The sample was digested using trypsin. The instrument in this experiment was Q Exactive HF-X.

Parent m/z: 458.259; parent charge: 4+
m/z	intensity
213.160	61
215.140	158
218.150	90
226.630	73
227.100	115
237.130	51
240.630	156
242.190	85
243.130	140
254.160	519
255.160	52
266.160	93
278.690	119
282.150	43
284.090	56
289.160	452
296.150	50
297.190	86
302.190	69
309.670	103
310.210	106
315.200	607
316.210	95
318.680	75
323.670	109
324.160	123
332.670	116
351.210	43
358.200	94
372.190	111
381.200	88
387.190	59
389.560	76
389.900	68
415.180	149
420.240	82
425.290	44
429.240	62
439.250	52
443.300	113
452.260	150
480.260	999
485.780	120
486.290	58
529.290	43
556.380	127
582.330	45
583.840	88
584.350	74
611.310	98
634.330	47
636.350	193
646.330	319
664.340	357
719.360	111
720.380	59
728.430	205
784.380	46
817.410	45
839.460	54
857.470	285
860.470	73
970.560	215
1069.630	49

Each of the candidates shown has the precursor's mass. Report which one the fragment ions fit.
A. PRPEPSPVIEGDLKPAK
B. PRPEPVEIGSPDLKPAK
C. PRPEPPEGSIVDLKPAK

A; PRPEPSPVIEGDLKPAK.

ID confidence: 0.99
Fragment matches: {"y(2)+": 218.150, "y(3)+": 315.200, "y(4)+": 443.300, "y(5)+": 556.380, "y(5)++": 278.690, "y(7)+": 728.430, "y(8)+": 857.470, "y(8)++": 429.240, "y(9)+": 970.560, "y(9)++": 485.780, "y(10)+": 1069.630, "y(11)++": 583.840, "y(11)+++": 389.560, "b(2)+": 254.160, "b(3)+": 351.210, "b(4)+": 480.260, "b(4)++": 240.630, "b(5)++": 289.160, "b(6)+": 664.340, "b(6)++": 332.670, "b(7)++": 381.200, "b(8)+": 860.470, "y(3)-H2O+": 297.190, "y(8)-H2O+": 839.460, "y(8)-H2O++": 420.240, "b(2)-NH3+": 237.130, "b(6)-H2O+": 646.330, "b(6)-H2O++": 323.670, "b(6)-NH3++": 324.160, "b(7)-H2O++": 372.190, "a(4)+": 452.260, "internal VI": 213.160, "internal PE": 227.100, "internal PVI": 310.210, "internal IEGD": 415.180}